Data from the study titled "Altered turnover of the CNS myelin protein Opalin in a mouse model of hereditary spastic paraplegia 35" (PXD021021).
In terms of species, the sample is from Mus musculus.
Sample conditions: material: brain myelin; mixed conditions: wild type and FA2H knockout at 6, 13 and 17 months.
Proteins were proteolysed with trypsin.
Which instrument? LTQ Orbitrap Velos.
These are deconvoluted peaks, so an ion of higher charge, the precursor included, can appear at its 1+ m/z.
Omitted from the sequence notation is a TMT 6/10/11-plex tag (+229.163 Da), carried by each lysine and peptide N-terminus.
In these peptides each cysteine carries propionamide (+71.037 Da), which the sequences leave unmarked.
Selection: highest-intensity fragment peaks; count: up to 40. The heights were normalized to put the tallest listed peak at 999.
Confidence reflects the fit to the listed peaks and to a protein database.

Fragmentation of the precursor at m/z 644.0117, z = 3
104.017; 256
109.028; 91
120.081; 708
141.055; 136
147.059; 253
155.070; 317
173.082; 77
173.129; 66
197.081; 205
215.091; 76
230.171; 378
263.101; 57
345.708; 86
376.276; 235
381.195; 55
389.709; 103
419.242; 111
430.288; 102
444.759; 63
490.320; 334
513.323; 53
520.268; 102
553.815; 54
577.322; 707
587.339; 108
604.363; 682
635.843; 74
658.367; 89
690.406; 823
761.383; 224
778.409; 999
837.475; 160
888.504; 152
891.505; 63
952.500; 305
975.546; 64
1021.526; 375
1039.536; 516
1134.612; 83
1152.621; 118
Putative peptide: SLM(ox)LFDSICNNK, probability 0.99
PTMs: oxidation on M3; Formula: C78[13C]8H142N18[15N]2O25S2; Calculated monoisotopic mass: 1929.0106 Da; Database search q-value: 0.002; Protein: Guanine nucleotide-binding protein G(o) subunit alpha (Gnao1, P18872); Protein positions: 247-258
Peak annotations:
  120.08 immonium F
  230.17 whole tag
  263.10 internal FD
  376.28 y1
  381.20 y4-NH3^2
  389.71 y4^2
  430.29 b2
  490.32 y2
  513.32 b3-CH4SO
  577.32 b3
  587.34 y3-NH3
  604.36 y3
  690.41 b4
  761.38 y4-NH3
  778.41 y4
  837.48 b5
  888.50 b6-CH4SO
  952.50 b6
  1021.53 b7-H2O
  1039.54 b7
  1134.61 b8-H2O
  1152.62 b8